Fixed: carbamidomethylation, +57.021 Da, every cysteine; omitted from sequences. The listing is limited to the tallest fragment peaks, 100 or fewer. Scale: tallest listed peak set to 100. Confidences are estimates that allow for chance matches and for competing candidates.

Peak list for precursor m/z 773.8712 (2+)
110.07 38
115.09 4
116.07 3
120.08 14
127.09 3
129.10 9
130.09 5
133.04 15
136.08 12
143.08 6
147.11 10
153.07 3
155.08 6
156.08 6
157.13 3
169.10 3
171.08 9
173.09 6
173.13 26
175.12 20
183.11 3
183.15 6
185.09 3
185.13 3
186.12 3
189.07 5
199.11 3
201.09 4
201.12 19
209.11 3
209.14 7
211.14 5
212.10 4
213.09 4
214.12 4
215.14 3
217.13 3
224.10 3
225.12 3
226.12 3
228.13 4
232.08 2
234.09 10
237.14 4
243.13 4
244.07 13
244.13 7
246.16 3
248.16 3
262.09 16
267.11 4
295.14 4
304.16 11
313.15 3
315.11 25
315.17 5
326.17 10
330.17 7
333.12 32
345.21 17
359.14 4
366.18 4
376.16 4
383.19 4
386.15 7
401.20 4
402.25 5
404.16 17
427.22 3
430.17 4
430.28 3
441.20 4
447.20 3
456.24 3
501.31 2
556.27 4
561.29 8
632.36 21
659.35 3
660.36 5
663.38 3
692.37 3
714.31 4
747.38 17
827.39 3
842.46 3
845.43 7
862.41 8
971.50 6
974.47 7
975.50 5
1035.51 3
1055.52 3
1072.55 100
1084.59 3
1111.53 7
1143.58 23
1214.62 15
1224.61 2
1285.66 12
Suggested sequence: CTAAAPLDDMAALAR 0.99
Chemical formula: C63H107N19O22S2 | Share of listed intensity explained: 55% | Bond coverage: 12 of 14 | Measured neutral mass: 1545.728 Da
Interpreted peaks:
* 1072.55 = y10
* 333.12 = b3
* 315.11 = b3-H2O
* 1143.58 = y11
* 632.36 = y6
* 175.12 = y1
* 747.38 = y7
* 404.16 = b4
* 262.09 = b2
* 133.04 = a1
* 1214.62 = y12
* 244.07 = b2-H2O
* 1285.66 = y13
* 326.17 = internal PLD
* 234.09 = a2
* 862.41 = y8
* 386.15 = b4-H2O
* 244.13 = internal TAA
* 183.15 = internal PL-CO
* 173.09 = internal TA
* 155.08 = internal TA-H2O
* 143.08 = internal AA
* 975.50 = y9
* 211.14 = internal PL
* 315.17 = internal TAAA
* 441.20 = internal PLDD
* 214.12 = internal AAA
* 376.16 = a4
* 115.09 = internal AA-CO
* 169.10 = internal AP
* 246.16 = y2
* 185.13 = internal AL
* 1055.52 = y10-NH3
* 226.12 = internal TAA-H2O
* 430.28 = y4
* 157.13 = internal AL-CO
* 501.31 = y5

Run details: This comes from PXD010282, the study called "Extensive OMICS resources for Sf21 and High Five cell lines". Organisms in this study: Spodoptera frugiperda and Trichoplusia ni. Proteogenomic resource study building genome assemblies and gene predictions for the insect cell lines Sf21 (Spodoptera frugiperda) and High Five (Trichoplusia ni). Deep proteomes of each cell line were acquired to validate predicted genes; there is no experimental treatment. The sample: strain: Sf21; material: cells; extract: tryptic peptides, high pH reversed-phase prefractionated; method: MaxQuant Andromeda peak list, HCD FTMS. The peptides result from digestion with trypsin. Charge deconvolution was applied to those fragments whose charge was readable.